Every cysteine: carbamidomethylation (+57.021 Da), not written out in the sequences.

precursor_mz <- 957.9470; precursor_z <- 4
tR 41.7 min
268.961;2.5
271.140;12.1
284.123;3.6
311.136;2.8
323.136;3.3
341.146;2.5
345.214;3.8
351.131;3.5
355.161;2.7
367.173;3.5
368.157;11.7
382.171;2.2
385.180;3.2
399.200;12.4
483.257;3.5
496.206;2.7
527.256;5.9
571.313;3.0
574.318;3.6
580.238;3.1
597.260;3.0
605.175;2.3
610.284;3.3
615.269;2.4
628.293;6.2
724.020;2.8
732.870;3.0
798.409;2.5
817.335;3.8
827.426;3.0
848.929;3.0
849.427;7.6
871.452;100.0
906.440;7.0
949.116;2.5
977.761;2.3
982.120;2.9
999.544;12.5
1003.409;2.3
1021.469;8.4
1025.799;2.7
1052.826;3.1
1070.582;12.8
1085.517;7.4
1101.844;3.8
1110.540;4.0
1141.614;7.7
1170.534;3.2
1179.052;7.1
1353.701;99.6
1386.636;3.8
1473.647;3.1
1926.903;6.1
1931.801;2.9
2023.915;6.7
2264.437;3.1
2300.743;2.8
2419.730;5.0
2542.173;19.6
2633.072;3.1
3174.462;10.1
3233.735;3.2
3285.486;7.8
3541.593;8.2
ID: AAQQQQTETATEWWKDN[Deamidated]DTNQPDAAKPAEQTTPK
Confidence in the match: near certain
Not ruled out: nothing close
Chemical formula: C162H246N46O62
Intensity explained: 78%
Bonds covered: 21 of 33
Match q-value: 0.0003
Order not shown by the fragments: A1-Q3, T7-E8, T9-A10, T11-E12, N20-Q21, P22-D23, P27-E29, Q30-T31, T32-K34
Assigned peaks:
271.140: b3
284.123: internal-PDA
341.146: internal-QPD
345.214: y3
355.161: internal-PDAA
382.171: b4-NH3
385.180: internal-QQQ
399.200: b4
483.257: internal-PDAAK
527.256: b5
571.313: y11 2+
574.318: y5
628.293: internal-PAEQTT
724.020: y20 3+
732.870: y14-NH3 2+
798.409: y15 2+
848.929: y16 2+
871.452: y8
906.440: y17 2+
982.120: y26 3+
999.544: y9
1021.469: y19 2+
1070.582: y10
1085.517: y20 2+
1141.614: y11
1353.701: y13
1386.636: y24 2+
1473.647: b13
1926.903: y18
2023.915: y19-H2O
2542.173: y22
3174.462: y28
3285.486: y29-NH3
3541.593: y31-NH3

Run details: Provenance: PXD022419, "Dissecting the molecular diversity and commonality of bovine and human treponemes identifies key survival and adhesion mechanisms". Experimental condition: organism: Treponema phagedenis; material: cell pellet. The enzyme used for digestion was trypsin. Note that the instrument was Q Exactive.